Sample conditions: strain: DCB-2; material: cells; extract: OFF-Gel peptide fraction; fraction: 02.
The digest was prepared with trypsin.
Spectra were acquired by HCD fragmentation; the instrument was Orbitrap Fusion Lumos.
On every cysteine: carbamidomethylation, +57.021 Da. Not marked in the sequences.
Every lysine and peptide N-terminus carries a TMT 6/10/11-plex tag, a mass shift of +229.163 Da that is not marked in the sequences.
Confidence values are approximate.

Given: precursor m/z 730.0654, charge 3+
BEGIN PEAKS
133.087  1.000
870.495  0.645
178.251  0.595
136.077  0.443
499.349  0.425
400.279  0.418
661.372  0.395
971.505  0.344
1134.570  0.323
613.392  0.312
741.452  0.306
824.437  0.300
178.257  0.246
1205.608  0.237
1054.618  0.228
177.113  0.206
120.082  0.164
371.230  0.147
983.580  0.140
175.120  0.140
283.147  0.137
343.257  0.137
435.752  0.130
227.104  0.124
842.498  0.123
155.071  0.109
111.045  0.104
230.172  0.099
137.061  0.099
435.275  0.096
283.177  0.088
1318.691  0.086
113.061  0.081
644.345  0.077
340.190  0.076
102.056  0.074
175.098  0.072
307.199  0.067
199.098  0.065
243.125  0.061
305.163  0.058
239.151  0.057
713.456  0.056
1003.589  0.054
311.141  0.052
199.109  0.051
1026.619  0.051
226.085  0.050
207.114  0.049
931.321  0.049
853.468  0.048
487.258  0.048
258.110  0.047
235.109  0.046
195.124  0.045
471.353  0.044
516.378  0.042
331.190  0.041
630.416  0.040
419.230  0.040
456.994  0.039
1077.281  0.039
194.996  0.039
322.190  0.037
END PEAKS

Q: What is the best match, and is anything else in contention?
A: IGVNQELAYFYPELFR
Confidence: 0.99

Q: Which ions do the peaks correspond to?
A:
102.056: E immonium
120.082: F immonium
136.077: Y immonium
175.120: y1+
199.109: int PE-CO
207.114: int AY-CO
227.104: int PE
230.172: cleaved tag
235.109: int AY
258.110: int QE
283.147: int YF-CO
305.163: y2-NH3+
311.141: int YF
322.190: y2+
331.190: y5++
340.190: int PEL
343.257: b1+
400.279: b2+
435.275: y3+
471.353: a3+
487.258: int PELF
499.349: b3+
613.392: b4+
644.345: y5-NH3+
661.372: y5+
713.456: a5+
741.452: b5+
824.437: y6+
842.498: a6+
853.468: b6-NH3+
870.495: b6+
971.505: y7+
983.580: b7+
1026.619: a8+
1054.618: b8+
1134.570: y8+
1205.608: y9+
1318.691: y10+